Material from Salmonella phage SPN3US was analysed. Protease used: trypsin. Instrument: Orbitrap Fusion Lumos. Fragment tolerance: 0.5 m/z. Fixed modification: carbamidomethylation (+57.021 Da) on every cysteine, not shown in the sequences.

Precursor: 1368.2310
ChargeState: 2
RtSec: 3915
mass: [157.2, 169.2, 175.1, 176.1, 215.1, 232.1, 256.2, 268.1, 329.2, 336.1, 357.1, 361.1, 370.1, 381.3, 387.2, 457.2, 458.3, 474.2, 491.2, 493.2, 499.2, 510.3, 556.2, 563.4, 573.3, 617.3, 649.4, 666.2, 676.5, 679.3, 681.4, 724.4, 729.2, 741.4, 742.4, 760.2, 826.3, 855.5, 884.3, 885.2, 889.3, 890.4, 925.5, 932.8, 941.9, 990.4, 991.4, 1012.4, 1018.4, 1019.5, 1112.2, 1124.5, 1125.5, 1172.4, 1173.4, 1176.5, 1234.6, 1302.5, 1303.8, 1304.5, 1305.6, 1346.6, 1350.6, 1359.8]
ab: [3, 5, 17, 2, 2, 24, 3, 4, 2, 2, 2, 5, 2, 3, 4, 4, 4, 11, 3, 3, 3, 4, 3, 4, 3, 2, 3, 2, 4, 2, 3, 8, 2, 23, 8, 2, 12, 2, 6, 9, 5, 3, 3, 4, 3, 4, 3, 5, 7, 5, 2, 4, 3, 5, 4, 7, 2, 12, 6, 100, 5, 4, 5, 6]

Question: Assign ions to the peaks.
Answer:
175.1	y1
215.1	y2-NH3
232.1	y2
256.2	b3
357.1	a4
361.1	y3
457.2	y4-NH3
474.2	y4
556.2	y5-NH3
573.3	y5
724.4	y7-NH3
741.4	y7
742.4	y7 iso1
889.3	b8
890.4	b8 iso1
925.5	y9
990.4	a9
1018.4	b9
1019.5	b9 iso1
1112.2	y20^2

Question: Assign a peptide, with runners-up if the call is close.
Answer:
* AIAEQGYREPTPIQQQAIPAVLEGR: 99%

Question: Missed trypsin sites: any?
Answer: 1, after R8.